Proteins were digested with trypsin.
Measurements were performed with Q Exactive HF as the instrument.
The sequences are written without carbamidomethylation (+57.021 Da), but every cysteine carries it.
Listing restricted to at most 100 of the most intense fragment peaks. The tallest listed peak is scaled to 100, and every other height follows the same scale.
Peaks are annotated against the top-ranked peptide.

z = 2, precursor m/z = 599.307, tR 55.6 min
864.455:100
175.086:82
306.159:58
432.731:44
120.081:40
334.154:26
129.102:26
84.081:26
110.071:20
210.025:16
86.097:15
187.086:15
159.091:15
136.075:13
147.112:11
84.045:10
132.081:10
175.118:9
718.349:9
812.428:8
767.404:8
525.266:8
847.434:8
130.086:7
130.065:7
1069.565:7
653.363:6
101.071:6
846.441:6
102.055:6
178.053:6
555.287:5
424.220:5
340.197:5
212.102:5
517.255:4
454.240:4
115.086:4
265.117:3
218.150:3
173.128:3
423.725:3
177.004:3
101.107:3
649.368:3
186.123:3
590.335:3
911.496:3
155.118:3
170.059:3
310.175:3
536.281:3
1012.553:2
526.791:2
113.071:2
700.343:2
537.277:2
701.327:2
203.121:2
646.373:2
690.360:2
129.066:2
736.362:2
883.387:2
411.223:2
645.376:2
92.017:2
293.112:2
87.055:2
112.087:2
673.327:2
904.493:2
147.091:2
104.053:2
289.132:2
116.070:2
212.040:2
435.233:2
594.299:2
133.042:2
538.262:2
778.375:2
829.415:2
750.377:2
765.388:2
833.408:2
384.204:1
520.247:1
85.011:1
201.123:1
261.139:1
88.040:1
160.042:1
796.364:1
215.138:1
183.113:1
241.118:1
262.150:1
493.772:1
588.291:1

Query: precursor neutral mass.
Applying (m/z − 1.00728) × 2 yields 1196.599 Da.

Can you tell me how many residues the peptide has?
Length: 9 residues.

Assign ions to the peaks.
ion	m/z
K-17 immonium	84.081
N immonium	87.055
K immonium	101.107
F immonium	120.081
y1-18	129.102
y1-17	130.086
Y immonium	136.075
y1	147.112
W immonium	159.091
internal PN	212.102
internal TY	265.117
a2	306.159
y2	310.175
b2	334.154
internal PNK	340.197
y6^2	384.204
y3	411.223
y7-18^2	423.725
y7-17^2	424.220
y7^2	432.731
internal PNKN	454.240
y4	525.266
internal PNKNT	555.287
y5	653.363
internal PNKNTY	718.349
y6-17	750.377
y6	767.404
y7-18	846.441
y7-17	847.434
y7	864.455

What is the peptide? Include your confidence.
FWPNKNTYK
Certainty: confident